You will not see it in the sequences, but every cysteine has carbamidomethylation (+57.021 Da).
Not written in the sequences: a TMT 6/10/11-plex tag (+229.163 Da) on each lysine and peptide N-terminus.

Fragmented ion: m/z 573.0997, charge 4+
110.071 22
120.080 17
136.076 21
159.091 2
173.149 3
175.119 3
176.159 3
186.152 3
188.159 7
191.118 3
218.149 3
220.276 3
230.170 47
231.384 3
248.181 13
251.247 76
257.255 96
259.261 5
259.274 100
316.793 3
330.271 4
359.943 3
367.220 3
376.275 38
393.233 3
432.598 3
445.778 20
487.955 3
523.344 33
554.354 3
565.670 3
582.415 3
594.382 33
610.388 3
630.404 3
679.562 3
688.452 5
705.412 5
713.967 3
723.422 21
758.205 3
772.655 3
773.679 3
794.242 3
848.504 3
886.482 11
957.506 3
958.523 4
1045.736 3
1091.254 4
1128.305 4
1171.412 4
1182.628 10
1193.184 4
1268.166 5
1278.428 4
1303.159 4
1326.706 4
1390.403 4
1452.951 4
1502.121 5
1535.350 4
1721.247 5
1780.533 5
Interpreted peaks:
mz,ion
376.275,y1 +K
523.344,y2 +F
594.382,y3 +A
723.422,y4 +E
886.482,y5 +Y
1182.628,y9
393.233,b1 +Y
848.504,b9^2
705.412,y4-18
120.080,F immonium
136.076,Y immonium
230.170,intact tag
Call: YKKPGAAYEAFK
ID confidence: secure, 99%
PTMs: only the fixed ones
Precursor error: -0.3 ppm
Matched intensity: 33%
Backbone bonds with an ion: 7 of 11
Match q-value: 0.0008
Protein match: Eukaryotic translation initiation factor 2 subunit 1 (MGAL_10B055447, A0A8B6DKW8)
Organism: Mytilus galloprovincialis
Neutral mass: 2288.370 Da
Residues the ladder does not order: P4-A7

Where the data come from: Sample organism: Mytilus galloprovincialis. The digesting enzyme was trypsin. The mass spectrometer used for acquisition was LTQ Orbitrap Elite.